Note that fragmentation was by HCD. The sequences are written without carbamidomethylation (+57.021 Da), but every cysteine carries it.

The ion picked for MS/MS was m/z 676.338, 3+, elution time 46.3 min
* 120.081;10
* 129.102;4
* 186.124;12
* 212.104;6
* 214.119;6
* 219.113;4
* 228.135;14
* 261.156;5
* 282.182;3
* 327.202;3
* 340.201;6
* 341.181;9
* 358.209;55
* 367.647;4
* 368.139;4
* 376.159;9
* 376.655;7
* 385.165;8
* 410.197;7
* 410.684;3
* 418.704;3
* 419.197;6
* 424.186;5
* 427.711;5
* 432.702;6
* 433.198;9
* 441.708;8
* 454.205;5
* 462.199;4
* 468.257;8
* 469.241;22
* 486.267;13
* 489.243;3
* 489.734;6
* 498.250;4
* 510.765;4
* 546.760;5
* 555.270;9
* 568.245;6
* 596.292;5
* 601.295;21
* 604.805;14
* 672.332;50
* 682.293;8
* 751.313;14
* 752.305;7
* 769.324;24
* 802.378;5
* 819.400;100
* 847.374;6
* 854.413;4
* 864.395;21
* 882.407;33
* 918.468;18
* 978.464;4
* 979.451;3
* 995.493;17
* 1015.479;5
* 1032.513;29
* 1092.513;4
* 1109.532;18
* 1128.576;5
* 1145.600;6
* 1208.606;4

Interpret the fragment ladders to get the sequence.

Precursor (3+) at m/z 676.338: neutral mass 2025.992 Da.

Series: y; read from: C-terminus; start: water plus a proton (19.018):
y2 261.156: +242.138 = tentatively E + L/I, or K + N, order unknown
y3 358.209: +97.053 = P
y4 486.267: +128.058 = Q
y5 601.295: +115.028 = D
y6 672.332: +71.037 = A
y7 819.400: +147.068 = F
y8 918.468: +99.068 = V
y9 1032.513: +114.045 = N
y10 1145.600: +113.087 = L/I
How far from the last y ion to MH+? 881.40 = a stretch of undetermined residues

b series, read from the N-terminus, starting from a proton (1.007):
b? 454.205: +453.198 = a stretch of undetermined residues
b? 568.245: +114.040 = N
b? 682.293: +114.048 = N
b? 769.324: +87.031 = S
b? 882.407: +113.083 = L/I
b? 995.493: +113.086 = L/I
b? 1109.532: +114.039 = N
b? 1208.606: +99.074 = V

What the steps support is [453.198]NNSLLNVFADQP[242.138]; they leave the rest open. Mass does not tell L from I, so L stands for either.

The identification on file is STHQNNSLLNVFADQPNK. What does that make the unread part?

453.198 Da is STHQ, whose residues add up to 453.197.
242.138 Da is NK, whose residues add up to 242.138.
Total: 2025.987 Da calculated, 2025.992 Da from the precursor.

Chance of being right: 99%
Matched peaks: 819.400 = y7, 358.209 = y3, 672.332 = y6, 882.407 = b8, 1032.513 = y9, 769.324 = b7, 469.241 = y4-NH3, 864.395 = b8-H2O, 601.295 = y5, 1109.532 = b10, 918.468 = y8, 995.493 = b9, 751.313 = b7-H2O, 604.805 = b11²⁺, 228.135 = internal-LN, 486.267 = y4, 186.124 = internal-NV-CO, 120.081 = immonium F, 555.270 = b10²⁺, 341.181 = y3-NH3, 376.159 = b7-H2O²⁺, 433.198 = b8-NH3²⁺, 682.293 = b6, 468.257 = y4-H2O, 441.708 = b8²⁺, 385.165 = b7²⁺, 376.655 = b7-NH3²⁺, 432.702 = b8-H2O²⁺, 214.119 = internal-NV, 1145.600 = y10, 212.104 = internal-PN, 489.734 = b9-NH3²⁺, 340.201 = y3-H2O, 568.245 = b5, 261.156 = y2, 1015.479 = y9-NH3, 546.760 = b10-NH3²⁺, 454.205 = b4, 802.378 = y7-NH3, 596.292 = b11-NH3²⁺, 1128.576 = y10-NH3, 498.250 = b9²⁺, 129.102 = y1-H2O, 462.199 = internal-FADQ, 978.464 = b9-NH3, 1208.606 = b11, 854.413 = a8, 219.113 = internal-FA, 1092.513 = b10-NH3, 327.202 = internal-LNV, 489.243 = b9-H2O²⁺